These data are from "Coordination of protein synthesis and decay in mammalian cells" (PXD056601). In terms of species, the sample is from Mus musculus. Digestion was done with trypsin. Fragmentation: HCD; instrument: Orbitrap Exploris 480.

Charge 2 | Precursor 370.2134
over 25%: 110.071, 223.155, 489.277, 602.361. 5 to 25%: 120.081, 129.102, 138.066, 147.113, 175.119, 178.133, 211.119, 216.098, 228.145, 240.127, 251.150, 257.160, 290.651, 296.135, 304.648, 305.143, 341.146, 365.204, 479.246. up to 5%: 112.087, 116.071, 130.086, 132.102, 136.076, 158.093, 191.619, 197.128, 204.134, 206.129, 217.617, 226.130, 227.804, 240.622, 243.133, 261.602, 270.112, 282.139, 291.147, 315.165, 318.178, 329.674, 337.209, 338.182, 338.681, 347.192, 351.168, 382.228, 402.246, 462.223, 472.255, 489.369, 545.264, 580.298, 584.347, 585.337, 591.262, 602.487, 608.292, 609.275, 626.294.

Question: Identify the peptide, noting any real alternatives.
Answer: {"HLSLGGR": "90%"}

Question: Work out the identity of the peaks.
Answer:
175.119 y1
402.246 y4
489.277 y5
602.361 y6
251.150 b2
338.182 b3
158.093 y1-NH3
472.255 y5-NH3
584.347 y6-H2O
585.337 y6-NH3
223.155 a2
315.165 internal-SLGG
110.071 imm H
112.087 imm R-NH3

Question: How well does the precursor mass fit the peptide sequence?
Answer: Against the calculated m/z of 370.2141, the error is -1.9 ppm.

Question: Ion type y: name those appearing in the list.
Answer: y1, y4, y5 and y6.

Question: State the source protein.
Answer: Zinc finger protein 697 (Znf697, Q569E7), residues 159 to 165; it is shared, with other genes numbering 1.